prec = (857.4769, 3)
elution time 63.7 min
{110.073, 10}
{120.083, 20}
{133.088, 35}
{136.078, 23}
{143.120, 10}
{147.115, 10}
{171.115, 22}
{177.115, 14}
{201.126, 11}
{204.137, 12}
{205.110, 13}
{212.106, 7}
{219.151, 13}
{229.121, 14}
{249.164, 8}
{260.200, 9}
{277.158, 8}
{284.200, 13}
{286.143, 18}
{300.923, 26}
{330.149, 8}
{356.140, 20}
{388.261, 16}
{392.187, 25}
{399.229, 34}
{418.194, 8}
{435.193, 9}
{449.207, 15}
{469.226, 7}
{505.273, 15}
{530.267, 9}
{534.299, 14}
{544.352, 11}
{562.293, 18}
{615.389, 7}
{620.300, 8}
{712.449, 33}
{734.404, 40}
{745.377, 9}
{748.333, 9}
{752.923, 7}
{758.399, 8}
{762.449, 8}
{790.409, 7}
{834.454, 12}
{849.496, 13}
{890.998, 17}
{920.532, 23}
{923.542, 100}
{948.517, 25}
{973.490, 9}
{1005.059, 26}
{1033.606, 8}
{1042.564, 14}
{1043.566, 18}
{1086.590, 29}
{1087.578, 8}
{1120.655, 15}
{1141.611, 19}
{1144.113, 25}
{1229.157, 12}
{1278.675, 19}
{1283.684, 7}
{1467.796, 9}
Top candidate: LGLDYLDLYLIHW(diox)PNPAGVQIK 0.90
Mods: dioxidation on W13
Theoretical neutral mass: 2569.3581 Da
Mass error: +19.8 ppm
Organism: Leuconostoc gasicomitatum
Precursor neutral mass: 2569.409 Da
Interpreted peaks: [(110.073, "immonium H"), (136.078, "immonium Y"), (143.120, "a2"), (147.115, "y1"), (171.115, "b2"), (201.126, "internal LD-CO"), (212.106, "internal PN"), (229.121, "internal LD"), (249.164, "internal YL-CO"), (260.200, "y2"), (277.158, "internal YL"), (284.200, "b3"), (286.143, "internal GLD"), (356.140, "internal HW(diox)"), (388.261, "y3"), (392.187, "internal LDY"), (399.229, "b4"), (449.207, "internal GLDY"), (469.226, "internal IHW(diox)"), (505.273, "internal LDYL"), (534.299, "a5"), (544.352, "y5"), (562.293, "b5"), (615.389, "y6"), (712.449, "y7"), (752.923, "y13++"), (790.409, "b7"), (834.454, "y14++"), (890.998, "y15++"), (923.542, "y9"), (948.517, "y16++"), (1005.059, "y17++"), (1086.590, "y18++"), (1141.611, "y10"), (1144.113, "y19++"), (1229.157, "y21++"), (1278.675, "y11")]

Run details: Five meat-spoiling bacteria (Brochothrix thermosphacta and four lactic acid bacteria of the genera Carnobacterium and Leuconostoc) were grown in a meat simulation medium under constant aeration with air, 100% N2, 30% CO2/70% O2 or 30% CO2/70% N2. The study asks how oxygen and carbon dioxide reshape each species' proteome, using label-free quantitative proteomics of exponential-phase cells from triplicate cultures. The proteins were cleaved with trypsin. Fragmentation was carried out by HCD, with Q Exactive HF-X as the instrument.